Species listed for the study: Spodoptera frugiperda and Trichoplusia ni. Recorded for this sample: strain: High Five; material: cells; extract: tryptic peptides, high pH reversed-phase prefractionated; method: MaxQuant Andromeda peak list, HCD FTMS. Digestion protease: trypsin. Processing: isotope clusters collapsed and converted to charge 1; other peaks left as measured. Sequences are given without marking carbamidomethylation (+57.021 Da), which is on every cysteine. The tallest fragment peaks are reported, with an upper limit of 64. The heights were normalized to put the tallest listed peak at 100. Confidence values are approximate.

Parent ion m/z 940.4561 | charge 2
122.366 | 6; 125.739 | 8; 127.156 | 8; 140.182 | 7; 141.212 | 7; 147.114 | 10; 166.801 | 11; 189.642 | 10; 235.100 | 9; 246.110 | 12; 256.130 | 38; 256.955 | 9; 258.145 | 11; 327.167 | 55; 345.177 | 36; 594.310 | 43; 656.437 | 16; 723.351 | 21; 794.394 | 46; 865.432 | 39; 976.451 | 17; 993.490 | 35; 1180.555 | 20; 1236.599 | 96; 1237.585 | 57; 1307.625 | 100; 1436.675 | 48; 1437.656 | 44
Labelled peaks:
- y1 +K, 147.114
- y6, 594.310
- y7 +E, 723.351
- y8 +A, 794.394
- y9 +A, 865.432
- y10 +Q, 993.490
- y12 +GW, 1236.599
- y13 +A, 1307.625
- y14 +E, 1436.675
- b4, 345.177
- y10-NH3, 976.451
- b3-H2O, 256.130
- b4-H2O, 327.167
- internal SSA, 246.110
- internal SAV, 258.145
Potential peptides: {"VSSAVEAGWQAAESSSSVK": 0.99}
Modified residues: none | Chemical formula: C79H126N22O31 | Matched intensity: 74% | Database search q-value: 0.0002 | Organism: Trichoplusia ni | Observed mass: 1878.898 Da | Residues whose order the peaks leave open: V1-A4, G8-W9, S14-V18